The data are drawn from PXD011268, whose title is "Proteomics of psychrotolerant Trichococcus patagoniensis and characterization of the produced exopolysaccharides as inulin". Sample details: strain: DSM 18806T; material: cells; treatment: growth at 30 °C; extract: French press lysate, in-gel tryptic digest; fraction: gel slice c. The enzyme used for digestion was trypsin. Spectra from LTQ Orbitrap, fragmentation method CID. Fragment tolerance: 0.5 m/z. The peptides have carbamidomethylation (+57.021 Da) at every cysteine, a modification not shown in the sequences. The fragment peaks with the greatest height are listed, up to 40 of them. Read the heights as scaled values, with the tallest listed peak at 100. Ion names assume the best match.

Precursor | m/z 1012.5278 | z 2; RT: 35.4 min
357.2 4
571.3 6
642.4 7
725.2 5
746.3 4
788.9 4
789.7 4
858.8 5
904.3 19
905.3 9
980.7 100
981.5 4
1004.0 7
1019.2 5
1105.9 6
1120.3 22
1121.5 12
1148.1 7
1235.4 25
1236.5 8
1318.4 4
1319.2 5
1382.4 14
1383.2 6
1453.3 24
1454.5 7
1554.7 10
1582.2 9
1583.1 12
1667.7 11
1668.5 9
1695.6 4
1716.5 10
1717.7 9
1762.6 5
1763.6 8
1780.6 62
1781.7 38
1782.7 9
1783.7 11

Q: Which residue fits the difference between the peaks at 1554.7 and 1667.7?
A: Delta = 113.0; match: leucine or isoleucine (L/I) (residue mass 113.1).

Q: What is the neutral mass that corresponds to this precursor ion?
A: It is 2023.041 Da, since (m/z − 1.00728) × 2 gives that value.

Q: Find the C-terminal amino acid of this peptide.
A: Lysine, written K.

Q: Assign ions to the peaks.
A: {"357.2": "y3", "746.3": "y6", "904.3": "y8", "1019.2": "y9", "1235.4": "y11", "1382.4": "y12", "1453.3": "y13", "1695.6": "y15", "571.3": "b5", "642.4": "b6", "1120.3": "b10", "1554.7": "b14", "1667.7": "b15", "1780.6": "b16", "1762.6": "b16-H2O", "1763.6": "b16-NH3", "905.3": "y8 isotope", "1236.5": "y11 isotope", "1454.5": "y13 isotope", "1668.5": "b15 isotope", "1781.7": "b16 isotope"}

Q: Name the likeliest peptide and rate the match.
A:
- LKSIEAM[Oxidation]SEDGTFELLPK, probability 0.90

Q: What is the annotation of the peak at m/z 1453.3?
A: It is y13 at m/z 1453.3: the last 13 residues (AMSEDGTFELLPK), charge 1+.

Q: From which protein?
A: Small ribosomal subunit protein uS2 (rpsB, A0A2T5IKB4), residues 114 to 131.

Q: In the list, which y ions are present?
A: y3, y6, y8, y9, y11, y12, y13 and y15.